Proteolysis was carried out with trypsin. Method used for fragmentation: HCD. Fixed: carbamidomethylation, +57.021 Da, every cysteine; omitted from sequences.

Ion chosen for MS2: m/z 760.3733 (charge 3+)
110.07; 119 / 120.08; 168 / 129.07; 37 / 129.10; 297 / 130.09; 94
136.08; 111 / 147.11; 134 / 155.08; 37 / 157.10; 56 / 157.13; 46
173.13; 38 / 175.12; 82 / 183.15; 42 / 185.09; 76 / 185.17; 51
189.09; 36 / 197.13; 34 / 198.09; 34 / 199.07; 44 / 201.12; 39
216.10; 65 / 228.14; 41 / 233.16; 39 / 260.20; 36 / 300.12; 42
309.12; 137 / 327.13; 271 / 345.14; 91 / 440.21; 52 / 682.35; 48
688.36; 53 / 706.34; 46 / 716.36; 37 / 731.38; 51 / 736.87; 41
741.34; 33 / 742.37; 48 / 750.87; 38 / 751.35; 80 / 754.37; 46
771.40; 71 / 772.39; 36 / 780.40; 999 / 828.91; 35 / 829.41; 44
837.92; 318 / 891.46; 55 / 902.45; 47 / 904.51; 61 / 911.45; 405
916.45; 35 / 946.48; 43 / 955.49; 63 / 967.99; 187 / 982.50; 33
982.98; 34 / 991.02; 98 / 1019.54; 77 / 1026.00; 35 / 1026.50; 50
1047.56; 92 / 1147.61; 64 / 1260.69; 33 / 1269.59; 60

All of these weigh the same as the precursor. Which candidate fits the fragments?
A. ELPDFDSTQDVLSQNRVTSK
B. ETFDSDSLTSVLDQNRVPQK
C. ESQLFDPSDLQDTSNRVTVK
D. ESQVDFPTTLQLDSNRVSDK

C

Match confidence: 99%
Explained peaks: {"120.08": "imm(F)", "129.10": "y1-H2O", "130.09": "y1-NH3", "147.11": "y1", "157.10": "internal PS-CO", "173.13": "internal VT-CO", "185.09": "internal PS", "189.09": "a2", "198.09": "internal SQ-H2O", "199.07": "b2-H2O", "201.12": "internal VT", "216.10": "internal SQ", "300.12": "internal DPS", "327.13": "b3-H2O", "345.14": "b3", "440.21": "b4-H2O", "688.36": "y12(2+)", "754.37": "p-H2O(3+)", "771.40": "y14-H2O(2+)", "780.40": "y14(2+)", "828.91": "y15-H2O(2+)", "829.41": "y15-NH3(2+)", "837.92": "y15(2+)", "902.45": "y16-H2O(2+)", "904.51": "y8", "911.45": "y16(2+)", "967.99": "y17(2+)", "1019.54": "y9", "1147.61": "y10", "1260.69": "y11"}